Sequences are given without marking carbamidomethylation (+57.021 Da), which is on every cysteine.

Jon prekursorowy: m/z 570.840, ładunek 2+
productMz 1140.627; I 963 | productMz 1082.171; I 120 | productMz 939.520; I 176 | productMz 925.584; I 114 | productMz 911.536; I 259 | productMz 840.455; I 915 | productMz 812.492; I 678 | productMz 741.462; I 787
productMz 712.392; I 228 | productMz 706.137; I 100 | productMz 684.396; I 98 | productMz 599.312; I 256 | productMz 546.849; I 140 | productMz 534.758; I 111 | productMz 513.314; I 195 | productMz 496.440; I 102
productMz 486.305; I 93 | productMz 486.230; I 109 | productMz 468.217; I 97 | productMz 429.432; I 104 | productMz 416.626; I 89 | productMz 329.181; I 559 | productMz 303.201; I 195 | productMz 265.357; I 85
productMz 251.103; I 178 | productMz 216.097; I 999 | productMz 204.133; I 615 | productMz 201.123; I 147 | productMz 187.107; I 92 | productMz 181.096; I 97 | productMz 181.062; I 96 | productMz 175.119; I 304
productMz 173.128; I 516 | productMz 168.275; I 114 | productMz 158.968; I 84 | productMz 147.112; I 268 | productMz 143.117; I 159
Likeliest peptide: TNLAPIRVEK
P(correct): 90%
Lower-ranked matches: -
Modified residues: none
Share of listed intensity explained: 35%
Backbone bonds with an ion: 4 of 9
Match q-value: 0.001
Protein match: SRRM2 protein homolog rsr-2 (rsr-2, Q9U213)
Organism: Caenorhabditis elegans
Order taken from the database: T1-N2, P5-E9
Fragment assignments: y(1) (147.112), b(2) (216.097), b(3) (329.181), y(4)-H2O (513.314), y(6) (741.462), y(7) (812.492), y(8) (925.584)

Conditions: This sample is of Caenorhabditis elegans origin. Recorded for this sample: material: whole worm lysate, RNA bait pulldown; time: gravid adult; medium: NGM plates with E. coli HB101. Proteins were digested with trypsin. Spectrometer: Q Exactive. Fragment m/z values are singly charged equivalents where a charge could be assigned, and as recorded otherwise.